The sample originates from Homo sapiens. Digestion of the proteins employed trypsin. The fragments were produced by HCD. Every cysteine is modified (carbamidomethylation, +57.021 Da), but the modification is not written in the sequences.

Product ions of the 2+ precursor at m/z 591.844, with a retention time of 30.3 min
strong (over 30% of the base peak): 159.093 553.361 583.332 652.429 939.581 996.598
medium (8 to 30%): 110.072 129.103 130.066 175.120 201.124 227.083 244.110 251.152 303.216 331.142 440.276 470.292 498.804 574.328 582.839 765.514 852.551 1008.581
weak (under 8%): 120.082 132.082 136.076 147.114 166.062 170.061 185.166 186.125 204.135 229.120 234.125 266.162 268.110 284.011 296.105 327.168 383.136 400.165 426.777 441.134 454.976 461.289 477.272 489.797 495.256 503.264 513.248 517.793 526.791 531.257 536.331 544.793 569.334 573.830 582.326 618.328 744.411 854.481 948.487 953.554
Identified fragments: y1 +R (175.12); y2 +K (303.22); y3 +H (440.28); y4 +I (553.36); y5 +V (652.43); y6 +L (765.51); y7 +S (852.55); y7++ (426.78); y8 +S (939.58); y8++ (470.29); y9 +G (996.60); y9++ (498.80); b2 +WG (244.11); b3 +S (331.14); b5 +SL (531.26); y4-NH3 (536.33); y8-H2O++ (461.29); y9-H2O++ (489.80); b4-H2O (400.17); b5-H2O (513.25); a5 (503.26); parent-H2O++ (582.84); parent-NH3++ (583.33); int. SL (201.12); int. IH (251.15); int. HK (266.16); imm H (110.07); imm W (159.09)
Suggested sequence: WGSSLVIHKR - 99%
Modified residues: none
Chemical formula: C54H87N17O13
Matched intensity: 74%
Bonds covered: 9 of 9
Source protein: Zinc finger protein 331 (ZNF331, Q9NQX6)
Residues: 198-207
Species: Homo sapiens
Neutral mass: 1181.673 Da
Order not shown by the fragments: none